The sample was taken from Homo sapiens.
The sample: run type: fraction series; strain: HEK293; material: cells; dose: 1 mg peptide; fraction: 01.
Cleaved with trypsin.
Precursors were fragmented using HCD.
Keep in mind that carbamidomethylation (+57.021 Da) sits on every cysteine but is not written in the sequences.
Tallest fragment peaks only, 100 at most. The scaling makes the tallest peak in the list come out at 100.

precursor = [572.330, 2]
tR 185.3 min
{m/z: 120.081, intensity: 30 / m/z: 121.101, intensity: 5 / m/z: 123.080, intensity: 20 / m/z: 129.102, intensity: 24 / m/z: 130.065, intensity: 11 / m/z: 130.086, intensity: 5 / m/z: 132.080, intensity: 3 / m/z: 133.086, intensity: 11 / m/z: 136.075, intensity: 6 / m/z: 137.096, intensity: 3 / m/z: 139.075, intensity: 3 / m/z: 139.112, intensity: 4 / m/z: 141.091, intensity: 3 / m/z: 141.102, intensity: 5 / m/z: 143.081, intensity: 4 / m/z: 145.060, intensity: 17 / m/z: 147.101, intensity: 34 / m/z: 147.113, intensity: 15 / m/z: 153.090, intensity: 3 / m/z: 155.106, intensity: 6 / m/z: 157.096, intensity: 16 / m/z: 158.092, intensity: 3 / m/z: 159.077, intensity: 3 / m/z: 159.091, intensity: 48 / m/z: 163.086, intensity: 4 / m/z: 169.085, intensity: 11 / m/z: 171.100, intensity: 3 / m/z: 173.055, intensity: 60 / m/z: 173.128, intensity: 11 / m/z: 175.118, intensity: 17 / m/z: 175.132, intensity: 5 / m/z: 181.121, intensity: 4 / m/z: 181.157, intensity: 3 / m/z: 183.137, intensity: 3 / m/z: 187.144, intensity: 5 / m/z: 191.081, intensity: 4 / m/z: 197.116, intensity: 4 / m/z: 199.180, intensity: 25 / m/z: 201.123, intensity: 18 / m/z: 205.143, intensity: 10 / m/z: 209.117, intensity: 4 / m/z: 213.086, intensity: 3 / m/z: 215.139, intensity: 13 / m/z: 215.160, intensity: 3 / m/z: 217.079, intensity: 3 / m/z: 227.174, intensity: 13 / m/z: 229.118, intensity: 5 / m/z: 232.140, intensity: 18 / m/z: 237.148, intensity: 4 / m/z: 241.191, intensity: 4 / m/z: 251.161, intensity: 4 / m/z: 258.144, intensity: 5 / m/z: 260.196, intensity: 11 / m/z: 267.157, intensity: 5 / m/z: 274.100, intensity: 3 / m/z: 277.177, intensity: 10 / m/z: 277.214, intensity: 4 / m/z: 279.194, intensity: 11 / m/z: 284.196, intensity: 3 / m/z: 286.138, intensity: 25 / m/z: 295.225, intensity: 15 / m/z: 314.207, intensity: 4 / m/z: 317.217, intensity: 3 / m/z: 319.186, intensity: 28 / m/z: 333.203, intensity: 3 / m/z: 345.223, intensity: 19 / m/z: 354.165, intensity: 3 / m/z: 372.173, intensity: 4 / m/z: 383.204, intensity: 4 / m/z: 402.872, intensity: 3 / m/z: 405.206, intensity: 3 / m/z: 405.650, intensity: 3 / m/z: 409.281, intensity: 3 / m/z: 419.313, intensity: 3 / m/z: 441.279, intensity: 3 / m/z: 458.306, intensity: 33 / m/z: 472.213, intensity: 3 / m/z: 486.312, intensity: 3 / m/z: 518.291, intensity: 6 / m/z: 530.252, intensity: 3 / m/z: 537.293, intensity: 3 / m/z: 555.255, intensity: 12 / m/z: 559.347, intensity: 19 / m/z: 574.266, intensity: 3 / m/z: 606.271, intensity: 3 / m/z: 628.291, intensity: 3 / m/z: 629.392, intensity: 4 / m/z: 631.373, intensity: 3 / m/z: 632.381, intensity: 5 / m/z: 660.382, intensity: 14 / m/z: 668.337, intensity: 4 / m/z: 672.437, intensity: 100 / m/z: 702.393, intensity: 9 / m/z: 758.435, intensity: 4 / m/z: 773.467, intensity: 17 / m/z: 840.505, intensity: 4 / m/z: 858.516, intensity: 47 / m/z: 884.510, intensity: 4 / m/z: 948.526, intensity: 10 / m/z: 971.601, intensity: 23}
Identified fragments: 145.060 a1+; 158.092 y1-NH3+; 159.091 imm W; 173.055 b1+; 175.118 y1+; 187.144 internal TI-CO; 199.180 internal IL-CO; 215.139 internal TI; 227.174 internal IL; 232.140 y2+; 258.144 a2+; 284.196 internal LLG; 286.138 b2+; 345.223 y3+; 441.279 y4-NH3+; 458.306 y4+; 472.213 b3+; 555.255 b4-H2O+; 668.337 b5-H2O+; 672.437 y6+; 840.505 y7-H2O+; 858.516 y7+; 971.601 y8+
Ranking:
  [Carbamyl]-ELWTILLGR - 99%
Modifications: carbamylation on the N-terminus
Matched intensity: 47%
Bonds covered: 7 of 8
From protein: Nucleoporin NUP188 (NUP188, Q5SRE5)
Residues the ladder does not order: T4-I5